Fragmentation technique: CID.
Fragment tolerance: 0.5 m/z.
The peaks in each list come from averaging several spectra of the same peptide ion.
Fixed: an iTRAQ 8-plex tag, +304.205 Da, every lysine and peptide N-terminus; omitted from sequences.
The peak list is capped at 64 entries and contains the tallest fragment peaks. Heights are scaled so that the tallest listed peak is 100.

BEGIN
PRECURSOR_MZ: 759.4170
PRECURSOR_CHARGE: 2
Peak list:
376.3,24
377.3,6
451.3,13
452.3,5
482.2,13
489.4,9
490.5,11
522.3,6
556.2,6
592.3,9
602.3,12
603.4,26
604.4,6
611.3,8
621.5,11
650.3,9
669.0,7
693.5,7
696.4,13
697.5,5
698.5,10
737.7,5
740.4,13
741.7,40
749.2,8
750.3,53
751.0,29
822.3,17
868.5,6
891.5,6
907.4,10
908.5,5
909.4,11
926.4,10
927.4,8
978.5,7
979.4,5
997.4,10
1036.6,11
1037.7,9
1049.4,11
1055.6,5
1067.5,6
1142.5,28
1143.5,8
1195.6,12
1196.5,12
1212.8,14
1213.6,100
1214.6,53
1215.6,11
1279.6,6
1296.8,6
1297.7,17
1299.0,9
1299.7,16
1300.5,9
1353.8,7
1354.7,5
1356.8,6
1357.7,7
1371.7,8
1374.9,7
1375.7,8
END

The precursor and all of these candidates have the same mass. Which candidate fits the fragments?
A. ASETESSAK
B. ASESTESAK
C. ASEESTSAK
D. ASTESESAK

ASETESSAK, option A. Matched b and y ions per candidate: 12 for A, 9 for B, 9 for C and 8 for D.

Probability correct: 99%
Fragment matches: b1 376.3; b1 isotope 377.3; y1 451.3; y1 isotope 452.3; y2 522.3; b3 592.3; y4 696.4; y4 isotope 697.5; precursor-H2O++ 750.3; b5 822.3; b6-H2O 891.5; b6 909.4; y6 926.4; y6 isotope 927.4; b7-H2O 978.5; y7 1055.6; b8 1067.5; y8 1142.5; y8 isotope 1143.5